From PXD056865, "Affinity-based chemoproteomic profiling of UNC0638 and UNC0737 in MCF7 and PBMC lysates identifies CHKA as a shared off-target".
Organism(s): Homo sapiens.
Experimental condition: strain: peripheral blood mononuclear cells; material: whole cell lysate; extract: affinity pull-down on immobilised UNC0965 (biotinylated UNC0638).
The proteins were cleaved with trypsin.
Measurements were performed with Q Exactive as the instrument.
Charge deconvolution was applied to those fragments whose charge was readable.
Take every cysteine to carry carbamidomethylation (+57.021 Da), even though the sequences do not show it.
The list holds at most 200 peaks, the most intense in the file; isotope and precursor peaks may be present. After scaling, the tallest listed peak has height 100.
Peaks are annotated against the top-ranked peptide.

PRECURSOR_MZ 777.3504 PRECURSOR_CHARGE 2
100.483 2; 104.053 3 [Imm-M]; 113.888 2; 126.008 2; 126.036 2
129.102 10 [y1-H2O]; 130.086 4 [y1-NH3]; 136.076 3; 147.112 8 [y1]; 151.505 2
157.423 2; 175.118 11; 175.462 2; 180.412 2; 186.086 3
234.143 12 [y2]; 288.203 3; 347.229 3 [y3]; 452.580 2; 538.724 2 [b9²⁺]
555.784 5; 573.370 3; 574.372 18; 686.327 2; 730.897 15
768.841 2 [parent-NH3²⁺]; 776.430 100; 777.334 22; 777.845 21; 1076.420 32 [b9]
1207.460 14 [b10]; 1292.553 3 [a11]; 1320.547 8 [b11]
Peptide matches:
- ESLRGECEDMLSK: probable
PTMs: only the fixed ones
Calculated mass: 1552.6861 Da
Mass error: +0.1 ppm
Cleavages seen: 4 of 12
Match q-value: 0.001
Organism: Homo sapiens
Neutral mass: 1552.686 Da
Stretches of unproven order: E1-D9